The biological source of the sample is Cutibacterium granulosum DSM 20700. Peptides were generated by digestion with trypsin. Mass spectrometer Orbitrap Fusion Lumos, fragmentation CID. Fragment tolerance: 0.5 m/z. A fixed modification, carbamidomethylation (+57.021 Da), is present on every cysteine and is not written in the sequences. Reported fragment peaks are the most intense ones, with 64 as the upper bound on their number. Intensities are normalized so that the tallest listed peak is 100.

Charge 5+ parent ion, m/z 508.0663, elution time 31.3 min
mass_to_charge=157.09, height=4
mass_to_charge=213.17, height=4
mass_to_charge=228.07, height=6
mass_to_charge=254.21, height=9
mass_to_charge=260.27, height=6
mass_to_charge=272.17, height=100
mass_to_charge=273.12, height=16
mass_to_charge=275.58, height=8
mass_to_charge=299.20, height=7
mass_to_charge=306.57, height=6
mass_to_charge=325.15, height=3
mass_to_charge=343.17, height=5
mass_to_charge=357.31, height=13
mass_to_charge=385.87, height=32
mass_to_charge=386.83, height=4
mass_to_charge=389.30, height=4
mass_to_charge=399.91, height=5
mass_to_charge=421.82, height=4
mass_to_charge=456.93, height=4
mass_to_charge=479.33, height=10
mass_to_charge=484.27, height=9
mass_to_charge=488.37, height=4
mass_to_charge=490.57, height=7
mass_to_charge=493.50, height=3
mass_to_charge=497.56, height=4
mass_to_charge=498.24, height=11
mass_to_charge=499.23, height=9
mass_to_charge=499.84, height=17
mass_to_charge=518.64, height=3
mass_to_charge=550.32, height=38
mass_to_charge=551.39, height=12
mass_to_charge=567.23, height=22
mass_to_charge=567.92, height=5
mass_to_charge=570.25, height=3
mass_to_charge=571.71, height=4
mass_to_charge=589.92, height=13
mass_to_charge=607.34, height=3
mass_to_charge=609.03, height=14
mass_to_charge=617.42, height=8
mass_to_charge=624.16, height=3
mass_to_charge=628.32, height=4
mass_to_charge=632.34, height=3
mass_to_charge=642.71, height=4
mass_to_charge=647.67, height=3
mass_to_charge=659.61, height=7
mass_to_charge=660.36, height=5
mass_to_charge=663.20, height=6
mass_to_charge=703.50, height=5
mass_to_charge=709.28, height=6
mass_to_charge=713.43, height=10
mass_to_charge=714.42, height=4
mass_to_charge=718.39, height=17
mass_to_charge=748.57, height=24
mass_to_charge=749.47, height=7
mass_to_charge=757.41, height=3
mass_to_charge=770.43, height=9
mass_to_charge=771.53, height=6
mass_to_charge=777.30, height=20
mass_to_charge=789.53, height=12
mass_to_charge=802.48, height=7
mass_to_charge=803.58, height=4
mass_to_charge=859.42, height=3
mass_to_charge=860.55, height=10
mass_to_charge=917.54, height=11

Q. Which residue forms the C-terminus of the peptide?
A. Arginine, R.

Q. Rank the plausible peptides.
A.
1. RPAPGAYGPDYHGPRPIHLPDPR, probability 99%

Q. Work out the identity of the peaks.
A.
y2+ 272.17
b6+ 550.32
b8++ 385.87
y16+++ 609.03
y15+++ 589.92
b7++ 357.31
b6+ isotope 551.39
b5+ 479.33
b7+ 713.43
y4+ 484.27
b2+ 254.21
b8+ 770.43
y5++ 299.20
b7+ isotope 714.42
b3+ 325.15